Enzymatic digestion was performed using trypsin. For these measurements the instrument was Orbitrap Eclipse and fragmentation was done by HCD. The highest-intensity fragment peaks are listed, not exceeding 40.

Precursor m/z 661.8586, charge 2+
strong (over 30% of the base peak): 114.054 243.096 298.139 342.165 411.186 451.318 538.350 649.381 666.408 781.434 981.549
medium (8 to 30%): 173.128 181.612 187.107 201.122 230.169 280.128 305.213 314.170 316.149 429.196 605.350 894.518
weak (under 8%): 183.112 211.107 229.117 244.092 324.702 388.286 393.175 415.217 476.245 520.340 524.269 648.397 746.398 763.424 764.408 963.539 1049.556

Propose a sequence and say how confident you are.
(+42.01)-AEVSIDQSK(+304.21) (0.99)

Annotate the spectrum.
y1: 451.318
y2: 538.350
y3: 666.408
y4: 781.434
y5: 894.518
y6: 981.549
b1: 114.054
b2: 243.096
b3: 342.165
b4: 429.196
y2-H2O: 520.340
y3-H2O: 648.397
y3-NH3: 649.381
y4-H2O: 763.424
y4-NH3: 764.408
y6-H2O: 963.539
b4-H2O: 411.186
b5-H2O: 524.269
a3: 314.170
internal SI-CO: 173.128
internal SI-H2O: 183.112
internal VS: 187.107
internal SI: 201.122
internal EV-H2O: 211.107
internal EV: 229.117
internal DQ: 244.092
internal EVS-H2O: 298.139
internal EVS: 316.149
internal VSID: 415.217
whole tag: 305.213

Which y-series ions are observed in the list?
y1, y2, y3, y4, y5 and y6.

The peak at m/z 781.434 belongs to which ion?
Identity of m/z 781.434: y4 - the last 4 residues (DQSK), charge 1+.